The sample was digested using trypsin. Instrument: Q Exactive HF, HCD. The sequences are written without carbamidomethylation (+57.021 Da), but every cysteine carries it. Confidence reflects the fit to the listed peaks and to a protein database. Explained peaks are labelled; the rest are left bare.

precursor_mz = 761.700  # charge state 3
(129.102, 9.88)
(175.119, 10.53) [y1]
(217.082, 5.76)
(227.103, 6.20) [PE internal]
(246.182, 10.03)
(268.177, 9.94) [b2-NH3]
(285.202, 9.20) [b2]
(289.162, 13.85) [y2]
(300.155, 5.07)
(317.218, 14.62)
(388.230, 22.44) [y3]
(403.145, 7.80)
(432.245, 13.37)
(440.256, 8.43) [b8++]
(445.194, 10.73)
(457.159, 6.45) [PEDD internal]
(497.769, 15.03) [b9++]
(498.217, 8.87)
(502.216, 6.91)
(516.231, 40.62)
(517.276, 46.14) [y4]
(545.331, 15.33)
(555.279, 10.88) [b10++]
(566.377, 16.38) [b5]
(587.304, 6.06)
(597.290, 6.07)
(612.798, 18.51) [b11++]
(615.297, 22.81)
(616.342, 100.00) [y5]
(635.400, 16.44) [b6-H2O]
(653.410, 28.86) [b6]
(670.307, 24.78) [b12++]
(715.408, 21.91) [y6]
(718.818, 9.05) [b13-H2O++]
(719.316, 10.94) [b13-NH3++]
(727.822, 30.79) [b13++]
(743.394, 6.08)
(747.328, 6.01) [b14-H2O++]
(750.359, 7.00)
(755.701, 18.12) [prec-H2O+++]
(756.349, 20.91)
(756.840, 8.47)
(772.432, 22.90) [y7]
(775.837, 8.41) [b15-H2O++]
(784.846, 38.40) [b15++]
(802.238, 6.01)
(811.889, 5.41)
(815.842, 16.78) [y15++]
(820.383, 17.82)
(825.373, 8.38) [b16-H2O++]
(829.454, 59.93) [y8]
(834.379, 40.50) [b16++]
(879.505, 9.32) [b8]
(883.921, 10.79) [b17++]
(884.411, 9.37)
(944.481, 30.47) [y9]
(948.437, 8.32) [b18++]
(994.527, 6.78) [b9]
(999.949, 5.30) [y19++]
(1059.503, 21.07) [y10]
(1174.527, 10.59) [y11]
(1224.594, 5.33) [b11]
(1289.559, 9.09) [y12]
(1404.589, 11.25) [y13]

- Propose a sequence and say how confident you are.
  1) KRPALSPEDDDDDGGVVEVNR 99%

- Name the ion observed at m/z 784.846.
  m/z 784.846 corresponds to b15++, i.e. the first 15 residues (KRPALSPEDDDDDGG), charge 2+.

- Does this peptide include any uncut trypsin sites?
  missed=1; after K1.

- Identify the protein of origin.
  LYRIC protein (SMAX5B_005007, A0A2U9AZU3), residues 77 to 97 (shared; other genes: 2).

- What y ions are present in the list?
  y1, y2, y3, y4, y5, y6, y7, y8, y9, y10, y11, y12, y13, y15 and y19.